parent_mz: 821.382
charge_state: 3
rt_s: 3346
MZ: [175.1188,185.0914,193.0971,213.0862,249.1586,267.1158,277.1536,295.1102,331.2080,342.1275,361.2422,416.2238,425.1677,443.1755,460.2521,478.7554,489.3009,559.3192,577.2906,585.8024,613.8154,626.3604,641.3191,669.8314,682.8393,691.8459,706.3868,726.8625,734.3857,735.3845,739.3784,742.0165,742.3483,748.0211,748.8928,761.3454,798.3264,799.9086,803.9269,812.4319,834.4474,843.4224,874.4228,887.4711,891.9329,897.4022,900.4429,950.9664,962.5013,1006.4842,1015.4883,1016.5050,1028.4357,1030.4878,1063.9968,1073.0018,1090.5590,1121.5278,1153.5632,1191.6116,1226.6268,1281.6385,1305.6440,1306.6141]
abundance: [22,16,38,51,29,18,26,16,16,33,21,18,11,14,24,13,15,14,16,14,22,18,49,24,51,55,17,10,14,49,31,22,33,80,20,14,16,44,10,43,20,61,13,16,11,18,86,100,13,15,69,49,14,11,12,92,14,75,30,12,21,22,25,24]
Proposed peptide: GYPDETNSESRPPQQSC(pam)VLQR
Probability: 0.65
Observed mass: 2461.124 Da
Assigned peaks: 175.12 -> y1 | 1226.63 -> y10 | 613.82 -> y10++ | 735.38 -> y12++ | 799.91 -> y13++ | 843.42 -> y14++ | 900.44 -> y15++ | 950.97 -> y16++ | 1015.49 -> y17++ | 1073.00 -> y18++ | 1121.53 -> y19++ | 748.02 -> y19+++ | 891.93 -> y15-NH3++ | 1006.48 -> y17-H2O++ | 1064.00 -> y18-H2O++ | 193.10 -> a2 | 342.13 -> int PDE | 443.18 -> int PDET

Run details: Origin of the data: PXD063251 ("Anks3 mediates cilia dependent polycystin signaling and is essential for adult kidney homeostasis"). The biological material was derived from Mus musculus. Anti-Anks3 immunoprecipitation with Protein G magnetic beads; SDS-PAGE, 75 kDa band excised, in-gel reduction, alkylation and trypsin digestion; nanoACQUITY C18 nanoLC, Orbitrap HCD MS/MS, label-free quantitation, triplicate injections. Recorded for this sample: strain: Pkd1 flox/flox; Pax8rtTA; TetOCre; material: primary kidney cell culture; extract: anti-Anks3 immunoprecipitate, 75 kDa gel band. Proteins were cut into peptides with trypsin. Data acquired on Q Exactive Plus.